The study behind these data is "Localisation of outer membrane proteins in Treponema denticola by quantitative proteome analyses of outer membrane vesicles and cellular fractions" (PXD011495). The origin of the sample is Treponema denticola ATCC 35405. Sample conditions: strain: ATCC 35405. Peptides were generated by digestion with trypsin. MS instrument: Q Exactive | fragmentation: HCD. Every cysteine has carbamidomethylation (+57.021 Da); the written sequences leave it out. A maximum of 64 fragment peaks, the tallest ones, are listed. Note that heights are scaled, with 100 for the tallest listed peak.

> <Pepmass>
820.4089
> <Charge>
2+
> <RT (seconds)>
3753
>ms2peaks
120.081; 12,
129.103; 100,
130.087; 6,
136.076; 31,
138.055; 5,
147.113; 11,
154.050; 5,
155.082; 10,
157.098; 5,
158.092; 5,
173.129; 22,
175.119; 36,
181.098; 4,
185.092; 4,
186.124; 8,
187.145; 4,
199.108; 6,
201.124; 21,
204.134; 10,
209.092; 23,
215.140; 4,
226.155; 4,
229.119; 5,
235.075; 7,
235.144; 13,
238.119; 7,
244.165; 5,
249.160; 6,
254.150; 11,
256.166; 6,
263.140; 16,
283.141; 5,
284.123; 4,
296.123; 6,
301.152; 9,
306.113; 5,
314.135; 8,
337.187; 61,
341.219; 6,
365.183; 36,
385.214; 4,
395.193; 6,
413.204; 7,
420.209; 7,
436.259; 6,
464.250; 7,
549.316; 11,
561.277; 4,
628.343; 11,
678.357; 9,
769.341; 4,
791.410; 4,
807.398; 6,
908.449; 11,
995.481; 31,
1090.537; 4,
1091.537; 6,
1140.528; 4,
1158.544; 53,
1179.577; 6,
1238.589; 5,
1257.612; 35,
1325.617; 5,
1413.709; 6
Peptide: EPGVVYSTEEFQVR
Match probability: 0.90
Modified residues: none
Formula: C73H110N18O25
Precursor mass error: +8.7 ppm
Fragment matches: 129.103 -> int GV-CO | 1158.544 -> y9 | 175.119 -> y1 | 365.183 -> b4-H2O | 1257.612 -> y10 | 995.481 -> y8 | 136.076 -> imm Y | 209.092 -> b2-H2O | 263.140 -> int VY | 235.144 -> int VY-CO | 120.081 -> imm F | 254.150 -> int PGV | 549.316 -> y4 | 908.449 -> y7 | 155.082 -> int PG | 678.357 -> y5 | 464.250 -> b5-H2O | 199.108 -> a2 | 1413.709 -> y12 | 256.166 -> int GVV | 807.398 -> y6 | 157.098 -> int GV | 158.092 -> y1-NH3 | 284.123 -> b3 | 1140.528 -> y9-H2O